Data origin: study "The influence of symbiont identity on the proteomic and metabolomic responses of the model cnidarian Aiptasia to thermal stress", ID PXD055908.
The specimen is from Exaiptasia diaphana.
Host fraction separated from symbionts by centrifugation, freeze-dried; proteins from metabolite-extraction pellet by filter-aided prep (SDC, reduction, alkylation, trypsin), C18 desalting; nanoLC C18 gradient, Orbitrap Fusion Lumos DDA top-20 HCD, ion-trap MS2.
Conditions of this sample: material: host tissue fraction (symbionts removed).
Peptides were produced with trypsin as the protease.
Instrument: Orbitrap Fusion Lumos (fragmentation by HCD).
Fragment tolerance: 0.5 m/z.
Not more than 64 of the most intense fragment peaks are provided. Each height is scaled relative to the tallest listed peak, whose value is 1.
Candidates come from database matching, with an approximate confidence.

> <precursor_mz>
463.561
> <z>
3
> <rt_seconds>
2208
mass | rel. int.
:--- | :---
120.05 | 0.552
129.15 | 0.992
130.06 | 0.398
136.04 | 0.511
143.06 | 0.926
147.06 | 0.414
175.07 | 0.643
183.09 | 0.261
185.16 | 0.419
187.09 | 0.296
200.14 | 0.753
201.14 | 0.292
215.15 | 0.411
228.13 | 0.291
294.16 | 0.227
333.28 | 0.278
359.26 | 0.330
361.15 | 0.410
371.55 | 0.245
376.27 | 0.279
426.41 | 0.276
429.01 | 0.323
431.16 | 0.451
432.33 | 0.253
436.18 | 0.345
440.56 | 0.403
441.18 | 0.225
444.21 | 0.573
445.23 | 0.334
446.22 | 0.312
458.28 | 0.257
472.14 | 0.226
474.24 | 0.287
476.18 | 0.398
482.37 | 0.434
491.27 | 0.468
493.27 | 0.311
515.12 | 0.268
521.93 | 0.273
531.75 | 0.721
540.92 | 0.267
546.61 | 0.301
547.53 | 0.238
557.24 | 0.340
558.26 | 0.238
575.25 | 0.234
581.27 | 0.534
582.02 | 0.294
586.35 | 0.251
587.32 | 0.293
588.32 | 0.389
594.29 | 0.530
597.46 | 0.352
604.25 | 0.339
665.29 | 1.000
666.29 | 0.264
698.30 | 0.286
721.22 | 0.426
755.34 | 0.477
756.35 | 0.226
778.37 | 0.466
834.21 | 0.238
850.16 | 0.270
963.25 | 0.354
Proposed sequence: NLVDDDIKDGER
ID confidence: 0.99
Mods: none
Elemental formula: C56H93N17O24
Calculated monoisotopic mass: 1387.6579 Da
Intensity explained: 24%
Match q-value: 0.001
Organism: Exaiptasia diaphana
Precursor neutral mass: 1387.661 Da
Stretches of unproven order: N1-L2, G10-E11
Annotated peaks: y1 = 175.07, y3 = 361.15, y4 = 476.18, y5 = 604.25, y6²⁺ = 359.26, y8²⁺ = 474.24, y9²⁺ = 531.75, y10²⁺ = 581.27, b2 = 228.13, b5 = 557.24, b9²⁺ = 515.12, y5-H2O = 586.35, y5-NH3 = 587.32, a2 = 200.14